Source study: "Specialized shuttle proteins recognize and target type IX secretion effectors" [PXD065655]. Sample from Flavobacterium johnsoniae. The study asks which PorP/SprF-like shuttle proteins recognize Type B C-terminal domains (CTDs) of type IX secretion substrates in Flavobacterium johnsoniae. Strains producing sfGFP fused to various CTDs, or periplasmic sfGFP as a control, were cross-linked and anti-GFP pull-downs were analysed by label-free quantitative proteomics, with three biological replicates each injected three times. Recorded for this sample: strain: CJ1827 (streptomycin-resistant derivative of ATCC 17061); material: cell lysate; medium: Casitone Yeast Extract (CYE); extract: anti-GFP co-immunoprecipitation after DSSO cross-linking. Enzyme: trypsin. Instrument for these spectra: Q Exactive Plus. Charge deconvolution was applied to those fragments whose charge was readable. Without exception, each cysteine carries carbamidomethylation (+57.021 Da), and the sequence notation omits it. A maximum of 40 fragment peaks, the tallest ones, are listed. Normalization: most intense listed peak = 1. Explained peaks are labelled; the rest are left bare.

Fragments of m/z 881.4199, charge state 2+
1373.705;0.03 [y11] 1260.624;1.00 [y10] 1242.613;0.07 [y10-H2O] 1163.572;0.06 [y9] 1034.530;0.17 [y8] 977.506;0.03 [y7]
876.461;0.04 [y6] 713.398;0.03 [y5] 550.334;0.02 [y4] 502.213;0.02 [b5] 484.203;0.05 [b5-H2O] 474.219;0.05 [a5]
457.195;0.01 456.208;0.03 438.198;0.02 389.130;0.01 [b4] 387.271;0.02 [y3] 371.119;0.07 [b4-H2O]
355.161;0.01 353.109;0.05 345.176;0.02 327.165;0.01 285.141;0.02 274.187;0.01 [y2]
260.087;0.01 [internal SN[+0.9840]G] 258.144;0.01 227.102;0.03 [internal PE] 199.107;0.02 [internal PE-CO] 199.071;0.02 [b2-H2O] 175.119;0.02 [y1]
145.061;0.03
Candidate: ESN[+0.9840]GLPEGTYYYIVR
Match confidence: fairly confident, 95%
Modified residues: deamidation on N3
Calculated monoisotopic mass: 1760.8257 Da
Explained intensity: 89%
Protein match: Conserved repeat domain protein (Fjoh_3952, A5FCV7)
Protein positions: 3158-3172
Neutral mass: 1760.825 Da
Order not shown by the fragments: E1-G4